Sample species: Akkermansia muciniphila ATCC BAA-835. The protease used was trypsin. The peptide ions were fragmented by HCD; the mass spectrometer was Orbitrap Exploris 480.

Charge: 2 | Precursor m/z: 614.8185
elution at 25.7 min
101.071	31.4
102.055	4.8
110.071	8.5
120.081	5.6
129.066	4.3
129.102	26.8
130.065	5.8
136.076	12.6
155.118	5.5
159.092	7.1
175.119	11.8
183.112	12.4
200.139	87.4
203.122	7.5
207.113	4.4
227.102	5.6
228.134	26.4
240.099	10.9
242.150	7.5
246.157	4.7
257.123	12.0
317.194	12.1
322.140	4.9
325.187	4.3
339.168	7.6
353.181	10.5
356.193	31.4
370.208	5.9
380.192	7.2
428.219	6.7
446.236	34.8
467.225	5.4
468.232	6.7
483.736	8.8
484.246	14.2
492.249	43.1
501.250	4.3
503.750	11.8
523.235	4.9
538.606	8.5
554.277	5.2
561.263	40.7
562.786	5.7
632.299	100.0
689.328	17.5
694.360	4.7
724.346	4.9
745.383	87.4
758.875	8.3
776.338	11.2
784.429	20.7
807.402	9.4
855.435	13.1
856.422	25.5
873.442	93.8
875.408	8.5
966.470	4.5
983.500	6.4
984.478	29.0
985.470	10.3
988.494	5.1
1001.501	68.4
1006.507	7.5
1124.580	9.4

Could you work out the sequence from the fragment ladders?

The 2+ precursor ion, m/z 614.8185, has neutral mass 1227.622 Da.

y ions read from the C-terminal end; the starting point is water plus a proton (19.018):
y1 175.119: +156.101 = R
y2 246.157: +71.038 = A
y3 317.194: +71.037 = A
y4 446.236: +129.042 = E
y5 561.263: +115.027 = D
y6 632.299: +71.036 = A
y7 745.383: +113.084 = L/I
y8 873.442: +128.059 = Q
y9 1001.501: +128.059 = Q
From the final y ion to the whole peptide (MH+): 227.13 = a gap consistent with A + R, or L/I + N, or Q + V

From the N-terminus, the b series, with one proton (1.007) as its origin:
b2 228.134: +227.127 = a gap consistent with A + R, or L/I + N, or Q + V
b3 356.193: +128.059 = Q
b4 484.246: +128.053 = Q

From these steps alone: <227.127>QQLADEAAR. Read L as L or I.

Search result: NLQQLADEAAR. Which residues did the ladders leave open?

NL weighs 227.127, for the gap of 227.127.
Peptide mass: 1227.621 Da (calculated).

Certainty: 99%
Fragment annotation: {"imm Q": 101.071, "imm E": 102.055, "y1": 175.119, "a2": 200.139, "b2": 228.134, "int LQ": 242.150, "y2": 246.157, "int QQ": 257.123, "y3": 317.194, "b3-NH3": 339.168, "b3": 356.193, "int LQQ": 370.208, "y4": 446.236, "b4-NH3": 467.225, "b4": 484.246, "y9-H2O^2": 492.249, "y9^2": 501.250, "y5": 561.263, "y6": 632.299, "y7": 745.383, "y8-H2O": 855.435, "y8-NH3": 856.422, "y8": 873.442, "y9-NH3": 984.478, "y9": 1001.501}